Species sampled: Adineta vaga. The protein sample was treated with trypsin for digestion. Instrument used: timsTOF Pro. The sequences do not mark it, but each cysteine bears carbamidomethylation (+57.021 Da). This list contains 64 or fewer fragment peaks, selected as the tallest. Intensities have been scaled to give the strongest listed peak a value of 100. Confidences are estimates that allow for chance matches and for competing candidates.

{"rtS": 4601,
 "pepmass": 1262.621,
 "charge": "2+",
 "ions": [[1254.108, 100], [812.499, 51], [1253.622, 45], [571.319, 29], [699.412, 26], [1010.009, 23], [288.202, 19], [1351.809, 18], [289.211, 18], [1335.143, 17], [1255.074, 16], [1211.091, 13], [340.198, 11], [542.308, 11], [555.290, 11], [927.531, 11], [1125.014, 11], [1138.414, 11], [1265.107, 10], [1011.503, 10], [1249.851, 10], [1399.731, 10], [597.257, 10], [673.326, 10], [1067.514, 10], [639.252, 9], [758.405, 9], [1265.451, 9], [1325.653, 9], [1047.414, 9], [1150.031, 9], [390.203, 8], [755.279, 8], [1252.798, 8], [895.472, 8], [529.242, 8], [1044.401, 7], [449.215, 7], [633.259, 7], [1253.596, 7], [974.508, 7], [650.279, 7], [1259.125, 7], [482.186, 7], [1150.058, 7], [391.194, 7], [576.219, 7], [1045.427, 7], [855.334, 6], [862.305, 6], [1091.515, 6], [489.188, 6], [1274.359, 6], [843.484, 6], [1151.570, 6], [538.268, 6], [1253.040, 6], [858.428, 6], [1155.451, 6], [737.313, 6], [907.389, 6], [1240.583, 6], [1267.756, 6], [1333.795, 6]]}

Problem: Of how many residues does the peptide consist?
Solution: The peptide is 22 residues long.

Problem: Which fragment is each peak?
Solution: 288.202 [y(2)], 571.319 [y(5)], 699.412 [y(6)], 812.499 [y(7)], 927.531 [y(8)], 1351.809 [y(12)], 1010.009 [y(18)^2+], 1067.514 [y(19)^2+], 391.194 [b(3)], 650.279 [b(6)], 737.313 [b(7)], 1044.401 [b(9)], 1333.795 [y(12)-H2O], 576.219 [b(5)-NH3], 633.259 [b(6)-NH3], 1155.451 [b(10)-H2O], 1253.622 [precursor-H2O^2+], 1254.108 [precursor-NH3^2+]

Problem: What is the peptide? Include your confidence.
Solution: QVYDSGSCFEPTILDIKPADLR (prob. 99%)

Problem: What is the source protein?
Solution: 60S acidic ribosomal protein P0 (EDS130_LOCUS14652, A0A815GQA7, Adineta ricciae), residues 191 to 212 (other genes whose proteins hold it: 8).

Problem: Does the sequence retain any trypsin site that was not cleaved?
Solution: Zero missed sites.